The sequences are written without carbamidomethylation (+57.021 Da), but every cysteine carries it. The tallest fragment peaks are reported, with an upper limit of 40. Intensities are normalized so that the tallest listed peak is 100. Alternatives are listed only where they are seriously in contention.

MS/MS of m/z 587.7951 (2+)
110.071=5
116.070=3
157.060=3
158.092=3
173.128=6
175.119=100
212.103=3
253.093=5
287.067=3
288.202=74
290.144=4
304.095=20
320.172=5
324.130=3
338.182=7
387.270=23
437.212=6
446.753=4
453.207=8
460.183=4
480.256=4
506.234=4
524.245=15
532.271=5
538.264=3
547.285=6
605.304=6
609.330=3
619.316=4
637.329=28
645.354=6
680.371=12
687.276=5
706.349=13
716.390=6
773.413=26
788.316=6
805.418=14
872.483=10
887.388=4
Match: [+43.0058]-QMVGALLEDR
Certainty: high
Modifications: carbamylation on the N-terminus
Formula: C48H83N15O17S
Calculated mass: 1173.5812 Da
Share of listed intensity explained: 34%
Backbone bonds with an ion: 7 of 9
Protein match: ER membrane protein complex subunit 9 (EMC9, Q9Y3B6)
Residues: 158-167
Marked peaks: 175.119 is y1+; 290.144 is y2+; 532.271 is y4+; 645.354 is y5+; 716.390 is y6+; 773.413 is y7+; 872.483 is y8+; 158.092 is y1-NH3+

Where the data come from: Material from Homo sapiens was analysed. The digestion used trypsin. Fragmentation type: HCD.